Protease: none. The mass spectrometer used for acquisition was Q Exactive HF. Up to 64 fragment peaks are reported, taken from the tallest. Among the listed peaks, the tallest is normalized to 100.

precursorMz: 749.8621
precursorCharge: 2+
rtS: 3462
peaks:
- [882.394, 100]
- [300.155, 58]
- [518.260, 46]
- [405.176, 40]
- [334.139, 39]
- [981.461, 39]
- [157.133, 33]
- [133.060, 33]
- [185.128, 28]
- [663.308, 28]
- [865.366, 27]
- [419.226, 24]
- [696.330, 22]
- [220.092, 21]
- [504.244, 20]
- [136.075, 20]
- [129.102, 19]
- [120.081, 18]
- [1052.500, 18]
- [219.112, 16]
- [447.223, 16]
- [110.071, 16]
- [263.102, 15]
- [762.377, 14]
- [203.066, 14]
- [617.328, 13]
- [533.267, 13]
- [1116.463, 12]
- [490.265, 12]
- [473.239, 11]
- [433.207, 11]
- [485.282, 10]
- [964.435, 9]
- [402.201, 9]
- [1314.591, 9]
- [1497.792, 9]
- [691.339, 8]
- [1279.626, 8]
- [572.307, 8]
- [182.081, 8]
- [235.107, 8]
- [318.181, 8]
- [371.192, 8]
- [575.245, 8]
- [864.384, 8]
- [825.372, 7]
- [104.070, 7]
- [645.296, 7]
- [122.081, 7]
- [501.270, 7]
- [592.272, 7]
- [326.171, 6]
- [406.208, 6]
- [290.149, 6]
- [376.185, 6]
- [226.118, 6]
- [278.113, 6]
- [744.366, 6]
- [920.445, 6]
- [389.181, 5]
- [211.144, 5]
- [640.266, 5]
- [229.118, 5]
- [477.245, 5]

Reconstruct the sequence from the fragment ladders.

Taking the precursor at m/z 749.8621 with its charge of 2+, we get a neutral mass of 1497.710 Da.

Start at 19.018 (water plus a proton) and follow the y series from the C-terminus:
y1 133.060: +114.042 = N
y2 220.092: +87.032 = S
y4 419.226: +199.134 = possibly A + K
y5 533.267: +114.041 = N
y6 696.330: +163.063 = Y
y7 825.372: +129.042 = E
y8 882.394: +57.022 = G
y9 981.461: +99.067 = V
y10 1052.500: +71.039 = A
y12 1314.591: +262.091 = possibly D + F, or M + M
What is left from the last y ion to MH+: 184.13 = possibly A + L/I

b-ion ladder, read starting at the N-terminus, from a single proton (1.007):
b2 185.128: +184.121 = possibly A + L/I
b3 300.155: +115.027 = D
b4 447.223: +147.068 = F
b5 518.260: +71.037 = A
b6 617.328: +99.068 = V
b? 1279.626: +662.298 = an unread stretch
From the last b ion up to MH+ less water: 201.08 = possibly N + S

That gives [184.121]DFAVGEYN[199.134]SN; these steps do not settle the rest.

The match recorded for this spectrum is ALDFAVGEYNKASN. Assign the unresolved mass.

184.121 = AL (calculated 184.121)
199.134 = KA (calculated 199.132)
The whole peptide comes to 1497.710 Da, against 1497.710 measured.

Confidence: 0.99
Explained peaks:
y8 882.394
b3 300.155
b5 518.260
internal-DFA 334.139
y9 981.461
a2 157.133
y1 133.060
b2 185.128
y8-NH3 865.366
y4 419.226
y6 696.330
y2 220.092
imm(Y) 136.075
imm(F) 120.081
y10 1052.500
internal-FA 219.112
b4 447.223
internal-DF 263.102
y2-NH3 203.066
b6 617.328
y5 533.267
a5 490.265
internal-DFAV 433.207
y9-NH3 964.435
y4-NH3 402.201
y12 1314.591
b12 1279.626
internal-DF-CO 235.107
internal-FAV 318.181
y8-H2O 864.384
y7 825.372
internal-YNK 406.208
internal-LDF 376.185
internal-YN 278.113
internal-LD 229.118
internal-YNKA 477.245